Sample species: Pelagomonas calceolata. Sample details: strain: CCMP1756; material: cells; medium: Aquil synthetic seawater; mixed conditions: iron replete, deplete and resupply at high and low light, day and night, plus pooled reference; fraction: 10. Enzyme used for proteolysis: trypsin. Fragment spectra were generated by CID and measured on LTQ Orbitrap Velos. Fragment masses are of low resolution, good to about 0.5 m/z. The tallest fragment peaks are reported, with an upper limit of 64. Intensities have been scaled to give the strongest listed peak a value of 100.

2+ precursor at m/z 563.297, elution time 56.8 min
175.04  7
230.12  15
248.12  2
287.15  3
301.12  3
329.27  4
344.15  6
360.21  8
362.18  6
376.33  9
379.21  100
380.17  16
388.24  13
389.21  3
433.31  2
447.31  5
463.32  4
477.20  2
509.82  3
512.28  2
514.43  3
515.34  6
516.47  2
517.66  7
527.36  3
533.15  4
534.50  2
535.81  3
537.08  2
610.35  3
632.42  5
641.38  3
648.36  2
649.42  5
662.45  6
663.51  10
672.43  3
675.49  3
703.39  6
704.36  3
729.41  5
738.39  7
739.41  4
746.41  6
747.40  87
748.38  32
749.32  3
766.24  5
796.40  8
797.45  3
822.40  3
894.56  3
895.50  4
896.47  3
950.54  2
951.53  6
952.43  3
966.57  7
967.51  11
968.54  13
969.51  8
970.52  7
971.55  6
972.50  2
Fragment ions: 175.04 is y1, 379.21 is y3, 641.38 is y5, 738.39 is y6, 287.15 is b1, 388.24 is b2, 632.42 is b4, 747.40 is b5, 894.56 is b6, 951.53 is b7, 362.18 is y3-NH3, 477.20 is y4-NH3, 822.40 is y7-NH3, 729.41 is b5-H2O, 360.21 is a2, 380.17 is y3 M+1, 389.21 is b2 M+1, 739.41 is y6 M+1, 748.38 is b5 M+1, 952.43 is b7 M+1
Candidate: (tmt)-GTPFDFGR - 99%
Modified residues: a TMT 6/10/11-plex tag on the N-terminus | Chemical formula: C49[13C]4H77N12[15N]O14 | Calculated monoisotopic mass: 1124.5817 Da | Cleavages seen: 7 of 7 | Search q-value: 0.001 | Source protein: Uncharacterized protein (PECAL_5P12040, A0A8J2SZK2) | Residues whose order the peaks leave open: none